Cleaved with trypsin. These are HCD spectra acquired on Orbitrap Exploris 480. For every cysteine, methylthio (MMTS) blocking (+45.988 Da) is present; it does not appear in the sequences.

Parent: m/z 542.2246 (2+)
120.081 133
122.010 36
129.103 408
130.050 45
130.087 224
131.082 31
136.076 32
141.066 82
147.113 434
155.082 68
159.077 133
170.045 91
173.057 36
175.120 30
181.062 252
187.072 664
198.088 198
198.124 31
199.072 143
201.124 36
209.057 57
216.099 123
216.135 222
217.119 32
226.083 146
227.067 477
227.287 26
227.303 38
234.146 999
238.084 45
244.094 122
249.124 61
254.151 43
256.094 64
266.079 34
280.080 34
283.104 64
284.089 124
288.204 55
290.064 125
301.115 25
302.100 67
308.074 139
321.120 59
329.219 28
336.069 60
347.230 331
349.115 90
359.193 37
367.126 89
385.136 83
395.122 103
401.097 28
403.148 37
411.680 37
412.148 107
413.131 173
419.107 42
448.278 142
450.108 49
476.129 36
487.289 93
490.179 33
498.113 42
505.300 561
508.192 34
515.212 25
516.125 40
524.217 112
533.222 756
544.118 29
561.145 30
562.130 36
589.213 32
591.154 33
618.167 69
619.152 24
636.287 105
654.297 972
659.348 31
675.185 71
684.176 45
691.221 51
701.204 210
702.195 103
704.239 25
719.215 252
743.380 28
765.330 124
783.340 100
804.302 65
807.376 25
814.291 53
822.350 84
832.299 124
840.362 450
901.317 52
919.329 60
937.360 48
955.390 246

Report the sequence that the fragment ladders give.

With a charge of 2+, the precursor at m/z 542.2246 amounts to 1082.435 Da as a neutral molecule.

From a start of water plus a proton (19.018), the y ions read from the C-terminal end:
y1 147.113: +128.095 = K
y2 234.146: +87.033 = S
y3 347.230: +113.084 = L/I
y4 448.278: +101.048 = T
y5 505.300: +57.022 = G
y6 654.297: +148.997 = C(+45.99)
y7 783.340: +129.043 = E
y8 840.362: +57.022 = G
y9 955.390: +115.028 = D
Delta mass, final y ion to intact peptide (MH+): 128.05 = Q

From the N-terminus, the b series, with one proton (1.007) as its origin:
b2 244.094: +243.087 = possibly D + Q, or E + N, or G + W (order not shown)
b3 301.115: +57.021 = G

Spectrum assigned to QDGECGTLSK (calc. 1082.437 Da). Caveat: nothing in these steps tells L from I.

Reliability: near certain, 99%
Matched peaks: 129.103: y1-H2O; 130.087: y1-NH3; 131.082: int(GT-CO); 141.066: int(GT-H2O); 147.113: y1; 159.077: int(GT); 173.057: int(DG); 187.072: int(GE); 201.124: int(LS); 216.099: a2; 216.135: y2-H2O; 217.119: y2-NH3; 226.083: b2-H2O; 227.067: b2-NH3; 234.146: y2; 244.094: b2; 283.104: b3-H2O; 284.089: b3-NH3; 290.064: int(CGT-H2O); 301.115: b3; 302.100: int(DGE); 308.074: int(CGT); 329.219: y3-H2O; 336.069: int(GEC); 347.230: y3; 359.193: int(GTLS); 411.680: y8-H2O^2; 412.148: b4-H2O; 413.131: b4-NH3; 448.278: y4; 487.289: y5-H2O; 505.300: y5; 533.222: precursor-H2O^2; 561.145: b5-H2O; 562.130: b5-NH3; 618.167: b6-H2O; 619.152: b6-NH3; 636.287: y6-H2O; 654.297: y6; 719.215: b7-H2O; 765.330: y7-H2O; 783.340: y7; 822.350: y8-H2O; 832.299: b8-H2O; 840.362: y8; 919.329: b9-H2O; 955.390: y9